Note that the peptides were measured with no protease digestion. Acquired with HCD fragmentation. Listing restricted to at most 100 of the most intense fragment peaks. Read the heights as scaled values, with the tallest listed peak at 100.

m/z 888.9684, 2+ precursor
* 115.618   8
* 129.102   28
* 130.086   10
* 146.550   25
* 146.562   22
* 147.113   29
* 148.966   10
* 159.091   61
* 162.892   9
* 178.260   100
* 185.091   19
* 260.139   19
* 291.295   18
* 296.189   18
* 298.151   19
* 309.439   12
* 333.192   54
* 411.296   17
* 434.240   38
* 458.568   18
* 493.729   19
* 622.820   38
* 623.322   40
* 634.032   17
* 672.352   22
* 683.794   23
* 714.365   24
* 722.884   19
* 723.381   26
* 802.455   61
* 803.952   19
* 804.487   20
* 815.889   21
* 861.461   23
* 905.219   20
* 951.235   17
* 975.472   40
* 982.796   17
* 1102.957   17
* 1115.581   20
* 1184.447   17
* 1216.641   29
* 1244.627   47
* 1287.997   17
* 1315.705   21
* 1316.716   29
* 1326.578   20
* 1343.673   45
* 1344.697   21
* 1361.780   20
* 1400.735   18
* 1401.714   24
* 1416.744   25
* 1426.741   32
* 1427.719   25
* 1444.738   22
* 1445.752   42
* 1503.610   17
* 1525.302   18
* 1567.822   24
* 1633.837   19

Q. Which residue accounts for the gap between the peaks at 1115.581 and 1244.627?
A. The spacing of 129.046 matches glutamate (E), whose residue mass is 129.043.

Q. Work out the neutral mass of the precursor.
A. That works out to 1775.922 Da: (m/z − 1.00728) × 2.

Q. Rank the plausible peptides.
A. FKRELQPSEEVTWK - very strong

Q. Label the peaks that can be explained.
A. 129.102 = y1-H2O; 130.086 = y1-NH3; 147.113 = y1; 159.091 = immonium W; 333.192 = y2; 434.240 = y3; 622.820 = b10++; 623.322 = b10++ 13C; 672.352 = b11++; 714.365 = b12-NH3++; 722.884 = b12++; 723.381 = b12++ 13C; 802.455 = b6; 975.472 = y8; 1115.581 = b9; 1244.627 = b10; 1416.744 = a12; 1426.741 = b12-H2O; 1427.719 = b12-NH3; 1444.738 = b12